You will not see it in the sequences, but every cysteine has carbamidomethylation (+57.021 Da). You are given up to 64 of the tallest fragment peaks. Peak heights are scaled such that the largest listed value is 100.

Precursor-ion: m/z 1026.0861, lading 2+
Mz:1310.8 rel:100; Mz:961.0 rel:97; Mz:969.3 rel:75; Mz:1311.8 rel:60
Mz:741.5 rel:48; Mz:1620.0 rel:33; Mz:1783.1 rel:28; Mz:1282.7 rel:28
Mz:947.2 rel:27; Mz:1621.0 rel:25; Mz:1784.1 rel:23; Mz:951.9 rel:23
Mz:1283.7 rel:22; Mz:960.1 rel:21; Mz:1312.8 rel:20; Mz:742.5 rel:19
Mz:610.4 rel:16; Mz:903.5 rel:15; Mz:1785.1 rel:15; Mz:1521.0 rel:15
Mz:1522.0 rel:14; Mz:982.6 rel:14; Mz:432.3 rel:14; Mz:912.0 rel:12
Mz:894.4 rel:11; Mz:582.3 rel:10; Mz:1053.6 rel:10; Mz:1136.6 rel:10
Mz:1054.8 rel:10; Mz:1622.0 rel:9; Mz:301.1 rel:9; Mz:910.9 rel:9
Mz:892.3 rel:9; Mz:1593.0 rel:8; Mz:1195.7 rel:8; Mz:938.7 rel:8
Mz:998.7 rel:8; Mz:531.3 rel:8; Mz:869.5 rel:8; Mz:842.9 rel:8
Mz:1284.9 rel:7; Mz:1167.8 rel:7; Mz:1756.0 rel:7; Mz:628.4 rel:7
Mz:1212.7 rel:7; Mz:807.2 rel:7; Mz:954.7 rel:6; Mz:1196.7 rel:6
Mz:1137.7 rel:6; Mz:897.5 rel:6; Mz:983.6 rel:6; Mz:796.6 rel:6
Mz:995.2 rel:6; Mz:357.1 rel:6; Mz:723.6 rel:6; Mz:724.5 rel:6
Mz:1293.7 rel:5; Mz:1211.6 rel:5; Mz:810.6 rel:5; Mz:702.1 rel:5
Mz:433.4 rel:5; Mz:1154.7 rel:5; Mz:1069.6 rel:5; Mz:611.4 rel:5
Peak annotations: 357.1 [b3], 432.3 [y3], 433.4 [y3 isotope], 531.3 [y4], 741.5 [y6], 742.5 [y6 isotope], 810.6 [b15 2+], 869.5 [b7], 892.3 [b16 2+], 897.5 [y8], 954.7 [a8], 961.0 [b17 2+], 982.6 [b8], 983.6 [b8 isotope], 998.7 [y9], 1053.6 [b9], 1069.6 [y10], 1136.6 [b10-H2O], 1154.7 [b10], 1211.6 [b11], 1310.8 [b12], 1311.8 [y12], 1312.8 [y12 isotope], 1521.0 [b14], 1522.0 [b14 isotope], 1620.0 [b15], 1621.0 [b15 isotope], 1783.1 [b16], 1784.1 [b16 isotope]
Possible identities:
1. DQIVKRELATGVPIVYHL	very high
Modified residues: none
Chemical formula: C94H155N25O26
Theoretical neutral mass: 2050.1575 Da
Error: +0.1 ppm
Backbone bonds with an ion: 12 of 17
Source protein: Phosphoglycerate mutase (gpm1, P36623)
Location: 180-197
Organism: Schizosaccharomyces pombe

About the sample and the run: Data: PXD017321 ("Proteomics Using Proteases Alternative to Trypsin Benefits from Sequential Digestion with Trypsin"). Species of origin: Schizosaccharomyces pombe OY26. The study compares proteases alternative to trypsin (elastase, AspN, GluC, chymotrypsin, proteinase K), alone or in sequential digestion with trypsin, for protein identification and sequence coverage in fission yeast whole cell lysates. The runs deposited here are replicate digests of one lysate with AspN or GluC. Recorded for this sample: strain: oy26; material: whole cell lysate; extract: in-gel digest with AspN. For digestion, Asp-N was used. Acquisition: CID on LTQ Orbitrap Elite. Expect fragment mass errors of up to 0.5 m/z.